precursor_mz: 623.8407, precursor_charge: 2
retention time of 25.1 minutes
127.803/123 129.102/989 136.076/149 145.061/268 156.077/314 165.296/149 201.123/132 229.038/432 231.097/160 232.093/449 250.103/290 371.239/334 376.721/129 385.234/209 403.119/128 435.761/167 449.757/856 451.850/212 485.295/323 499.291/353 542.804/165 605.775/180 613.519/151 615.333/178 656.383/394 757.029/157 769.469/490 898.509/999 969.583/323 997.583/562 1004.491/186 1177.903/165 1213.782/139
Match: KRSGQVLEVSGS
Confidence: high, 90%
Modifications: none; Intensity explained: 55%; Bonds covered: 5 of 11; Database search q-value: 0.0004; Protein: V-type proton ATPase subunit B, brain isoform (ATP6V1B2, P21281); Protein positions: 81-92; Species: Homo sapiens; Neutral mass: 1245.667 Da; Order not shown by the fragments: K1-V6, G11-S12
Labelled peaks: y3 = 250.103 | b6 = 656.383 | b7 = 769.469 | b7^2 = 385.234 | b8 = 898.509 | b8^2 = 449.757 | b9 = 997.583 | b9^2 = 499.291 | b10^2 = 542.804 | y2-H2O = 145.061 | y3-H2O = 232.093 | b7-NH3^2 = 376.721 | a9 = 969.583 | precursor-NH3^2 = 615.333

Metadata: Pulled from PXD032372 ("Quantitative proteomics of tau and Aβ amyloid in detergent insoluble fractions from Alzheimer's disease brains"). Sample species: Homo sapiens. Recorded for this sample: material: frontal cortex; clinical group: Alzheimer's disease. Enzyme used for proteolysis: Lys-N. MS/MS on Orbitrap Eclipse, fragmentation by HCD.